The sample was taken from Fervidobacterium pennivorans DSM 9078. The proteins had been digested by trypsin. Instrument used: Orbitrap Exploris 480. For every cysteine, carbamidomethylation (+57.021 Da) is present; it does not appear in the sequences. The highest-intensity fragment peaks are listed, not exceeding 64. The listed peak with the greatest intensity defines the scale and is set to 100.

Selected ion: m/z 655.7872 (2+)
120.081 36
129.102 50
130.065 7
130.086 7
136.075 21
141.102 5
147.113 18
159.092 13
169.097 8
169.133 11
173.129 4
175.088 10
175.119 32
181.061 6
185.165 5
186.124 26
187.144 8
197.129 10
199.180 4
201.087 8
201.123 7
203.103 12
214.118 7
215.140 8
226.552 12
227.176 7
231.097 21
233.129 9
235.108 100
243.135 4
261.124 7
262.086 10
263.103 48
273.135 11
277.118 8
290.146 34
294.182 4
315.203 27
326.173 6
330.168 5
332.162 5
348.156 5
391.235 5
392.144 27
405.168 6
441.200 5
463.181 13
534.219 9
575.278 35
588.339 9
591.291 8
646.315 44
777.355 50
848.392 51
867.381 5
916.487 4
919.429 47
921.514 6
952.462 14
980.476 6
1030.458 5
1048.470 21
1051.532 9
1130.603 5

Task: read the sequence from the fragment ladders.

Taking the precursor at m/z 655.7872 with its charge of 2+, we get a neutral mass of 1309.560 Da.

y-ion series, C-terminus onward, starting at 19.018 (water plus a proton):
y1 175.119: +156.101 = R
y2 290.146: +115.027 = D
y3 405.168: +115.022 = D
y5 575.278: +170.110 = maybe A + V, or G + L/I; order not shown
y6 646.315: +71.037 = A
y7 777.355: +131.040 = M
y8 848.392: +71.037 = A
y9 919.429: +71.037 = A
y10 1048.470: +129.041 = E
End of the y ladder to MH+: 262.10 = maybe D + F, or M + M; order not shown

For the b series, read from the N-terminus and start from a proton (1.007):
b2 263.103: +262.096 = maybe D + F, or M + M; order not shown
b3 392.144: +129.041 = E
b4 463.181: +71.037 = A
b5 534.219: +71.038 = A

Sequence with mass gaps: [262.096]EAAMA[170.110]DDR.

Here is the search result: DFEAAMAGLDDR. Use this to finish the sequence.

The gap of 262.096 is DF, calculated 262.095.
The gap of 170.110 is GL, calculated 170.106.
Whole peptide: calculated 1309.561 Da, measured 1309.560.

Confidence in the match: confident
Fragment ions:
235.108 a(2)+
848.392 y(8)+
777.355 y(7)+
263.103 b(2)+
919.429 y(9)+
646.315 y(6)+
120.081 immonium F
575.278 y(5)+
290.146 y(2)+
175.119 y(1)+
392.144 b(3)+
1048.470 y(10)+
463.181 b(4)+
534.219 b(5)+
277.118 int(FE)
201.087 int(EA)
405.168 y(3)+
1030.458 y(10)-H2O+
348.156 int(FEA)